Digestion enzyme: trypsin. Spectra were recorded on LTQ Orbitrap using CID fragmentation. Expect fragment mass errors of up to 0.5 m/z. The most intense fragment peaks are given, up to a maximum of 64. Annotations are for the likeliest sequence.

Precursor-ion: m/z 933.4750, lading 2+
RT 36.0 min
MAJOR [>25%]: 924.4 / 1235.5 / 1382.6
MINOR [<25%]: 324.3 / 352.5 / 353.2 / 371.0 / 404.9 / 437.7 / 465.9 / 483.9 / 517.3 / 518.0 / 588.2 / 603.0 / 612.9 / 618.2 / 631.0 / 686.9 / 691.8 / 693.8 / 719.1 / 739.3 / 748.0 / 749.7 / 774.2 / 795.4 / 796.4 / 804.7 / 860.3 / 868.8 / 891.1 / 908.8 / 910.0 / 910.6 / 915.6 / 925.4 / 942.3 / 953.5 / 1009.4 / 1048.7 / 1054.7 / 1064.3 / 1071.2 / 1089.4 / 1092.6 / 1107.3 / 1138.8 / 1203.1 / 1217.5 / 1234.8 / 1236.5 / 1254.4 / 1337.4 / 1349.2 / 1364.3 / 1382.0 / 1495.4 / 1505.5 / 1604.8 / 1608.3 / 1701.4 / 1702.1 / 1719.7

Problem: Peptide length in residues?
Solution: A total of 15 residues.

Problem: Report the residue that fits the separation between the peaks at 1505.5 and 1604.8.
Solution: A difference of 99.3 is observed; it matches valine (V), residue mass 99.1.

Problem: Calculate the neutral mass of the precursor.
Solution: The m/z less the proton mass (1.00728), all multiplied by 2, is 1864.935 Da.

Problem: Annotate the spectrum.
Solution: b3-H2O = 353.2; b3 = 371.0; y4 = 517.3; y10++ = 618.2; b5 = 631.0; y11++ = 691.8; y6 = 795.4; y6 iso1 = 796.4; y13++ = 804.7; y7 = 910.6; prec-H2O++ = 924.4; y8 = 1009.4; b10 = 1234.8; y10 = 1235.5; y10 iso1 = 1236.5; y11 = 1382.6; b12 = 1505.5; b13 = 1604.8

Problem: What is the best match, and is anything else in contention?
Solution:
1. EQLIFPEVDYDRVDK, probability 0.99

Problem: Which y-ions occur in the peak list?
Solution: y4, y6, y7, y8, y10, y11 and y13.

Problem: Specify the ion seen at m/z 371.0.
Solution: The ion at m/z 371.0 is b3, corresponding to the first 3 residues (EQL), charge 1+.

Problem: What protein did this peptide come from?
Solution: Large ribosomal subunit protein uL5 (rplE, A0A2T5IP92), residues 134 to 148.

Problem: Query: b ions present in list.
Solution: b3, b5, b10, b12 and b13.